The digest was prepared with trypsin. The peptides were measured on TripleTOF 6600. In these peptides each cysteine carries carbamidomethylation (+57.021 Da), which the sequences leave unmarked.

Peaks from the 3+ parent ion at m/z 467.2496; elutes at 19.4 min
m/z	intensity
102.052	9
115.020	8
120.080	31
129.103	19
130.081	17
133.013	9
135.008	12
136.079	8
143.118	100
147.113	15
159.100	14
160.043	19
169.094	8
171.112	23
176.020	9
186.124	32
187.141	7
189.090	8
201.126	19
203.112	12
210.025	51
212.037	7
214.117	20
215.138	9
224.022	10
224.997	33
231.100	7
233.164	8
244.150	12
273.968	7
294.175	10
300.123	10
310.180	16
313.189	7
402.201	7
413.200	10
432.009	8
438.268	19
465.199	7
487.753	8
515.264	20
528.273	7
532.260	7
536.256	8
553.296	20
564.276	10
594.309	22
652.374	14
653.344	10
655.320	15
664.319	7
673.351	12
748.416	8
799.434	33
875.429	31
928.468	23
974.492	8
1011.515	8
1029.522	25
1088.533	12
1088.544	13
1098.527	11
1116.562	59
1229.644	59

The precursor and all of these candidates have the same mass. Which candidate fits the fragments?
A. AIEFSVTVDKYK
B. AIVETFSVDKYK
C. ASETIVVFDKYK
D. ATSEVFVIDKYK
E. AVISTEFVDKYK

The answer is E.

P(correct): 0.90
Ions assigned: 147.113 (y1) | 310.180 (y2) | 438.268 (y3) | 553.296 (y4) | 652.374 (y5) | 799.434 (y6) | 928.468 (y7) | 1029.522 (y8) | 515.264 (y8++) | 1116.562 (y9) | 1229.644 (y10) | 171.112 (b2) | 129.103 (y1-H2O) | 1011.515 (y8-H2O) | 1098.527 (y9-H2O) | 143.118 (a2) | 465.199 (internal STEF) | 120.080 (immonium F)
Likely also present: NVVNVSDHELFK, charge 3, m/z 467.58; its peaks: 214.117 (b2) | 313.189 (b3) | 875.429 (y7) | 974.492 (y8) | 1088.533 (y9)